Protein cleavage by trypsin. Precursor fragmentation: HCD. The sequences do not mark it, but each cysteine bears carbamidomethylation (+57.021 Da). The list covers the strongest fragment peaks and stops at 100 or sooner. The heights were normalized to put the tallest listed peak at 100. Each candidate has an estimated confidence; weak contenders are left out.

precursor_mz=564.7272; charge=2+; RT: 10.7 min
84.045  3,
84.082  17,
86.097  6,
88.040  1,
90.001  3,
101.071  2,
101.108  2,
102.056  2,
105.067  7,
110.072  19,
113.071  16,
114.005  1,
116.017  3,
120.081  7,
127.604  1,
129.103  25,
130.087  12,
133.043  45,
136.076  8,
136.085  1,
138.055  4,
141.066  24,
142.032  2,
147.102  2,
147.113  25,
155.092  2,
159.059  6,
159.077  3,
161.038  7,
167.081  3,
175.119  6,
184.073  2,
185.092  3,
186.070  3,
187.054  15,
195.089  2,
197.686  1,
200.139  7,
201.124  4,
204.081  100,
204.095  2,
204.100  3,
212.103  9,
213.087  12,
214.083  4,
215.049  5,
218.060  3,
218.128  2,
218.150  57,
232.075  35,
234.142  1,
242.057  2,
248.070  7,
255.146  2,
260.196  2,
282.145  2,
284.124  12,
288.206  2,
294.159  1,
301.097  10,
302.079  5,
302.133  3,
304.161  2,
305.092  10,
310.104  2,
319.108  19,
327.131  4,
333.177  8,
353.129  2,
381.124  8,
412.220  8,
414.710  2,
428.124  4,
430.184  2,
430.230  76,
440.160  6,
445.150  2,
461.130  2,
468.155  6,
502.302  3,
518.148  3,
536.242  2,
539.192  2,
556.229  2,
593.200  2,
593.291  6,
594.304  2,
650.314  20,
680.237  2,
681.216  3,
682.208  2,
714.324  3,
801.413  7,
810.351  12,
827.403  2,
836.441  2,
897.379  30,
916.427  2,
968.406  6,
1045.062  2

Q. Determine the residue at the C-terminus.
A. K, that is, lysine.

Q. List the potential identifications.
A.
1) CASCGYPDAK - 0.99

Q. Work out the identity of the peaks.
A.
147.113,y1
218.150,y2
333.177,y3
430.230,y4
593.291,y5
650.314,y6
810.351,y7
897.379,y8
232.075,b2
319.108,b3
129.103,y1-H2O
130.087,y1-NH3
200.139,y2-H2O
201.124,y2-NH3
412.220,y4-H2O
301.097,b3-H2O
461.130,b4-H2O
518.148,b5-H2O
681.216,b6-H2O
133.043,a1
204.081,a2
141.066,internal AS-H2O
159.077,internal AS
185.092,internal PD-CO
213.087,internal PD
218.060,internal CG
248.070,internal SC
284.124,internal PDA
305.092,internal SCG
381.124,internal CGY
468.155,internal SCGY
84.082,K-NH3 immonium
88.040,D immonium
101.108,K immonium
136.076,Y immonium

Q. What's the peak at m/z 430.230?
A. Assignment for m/z 430.230: y4, i.e. the last 4 residues (PDAK), charge 1+.

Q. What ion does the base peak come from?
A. m/z 204.081 represents a2, namely the first 2 residues (CA), charge 1+, minus CO.